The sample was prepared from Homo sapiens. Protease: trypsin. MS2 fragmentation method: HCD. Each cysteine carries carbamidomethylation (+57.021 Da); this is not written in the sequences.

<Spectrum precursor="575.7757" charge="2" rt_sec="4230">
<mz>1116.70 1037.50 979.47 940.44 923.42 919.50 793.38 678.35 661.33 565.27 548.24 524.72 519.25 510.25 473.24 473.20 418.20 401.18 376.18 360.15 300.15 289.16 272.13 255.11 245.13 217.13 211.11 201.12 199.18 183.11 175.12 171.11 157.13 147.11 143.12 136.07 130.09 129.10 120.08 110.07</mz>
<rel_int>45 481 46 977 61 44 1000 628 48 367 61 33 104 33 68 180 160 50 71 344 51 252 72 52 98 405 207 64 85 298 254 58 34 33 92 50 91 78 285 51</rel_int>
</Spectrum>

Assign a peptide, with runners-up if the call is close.
(+42.01)-APFDLFENR
Match probability: 90%

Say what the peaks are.
175.12 -> y1 | 289.16 -> y2 | 418.20 -> y3 | 565.27 -> y4 | 678.35 -> y5 | 793.38 -> y6 | 940.44 -> y7 | 1037.50 -> y8 | 519.25 -> y8(2+) | 211.11 -> b2 | 473.20 -> b4 | 272.13 -> y2-17 | 401.18 -> y3-17 | 548.24 -> y4-17 | 661.33 -> y5-17 | 923.42 -> y7-17 | 510.25 -> y8-18(2+) | 183.11 -> a2 | 217.13 -> internal PF-28 | 245.13 -> internal PF | 360.15 -> internal PFD | 376.18 -> internal FDL | 473.24 -> internal PFDL | 120.08 -> imm F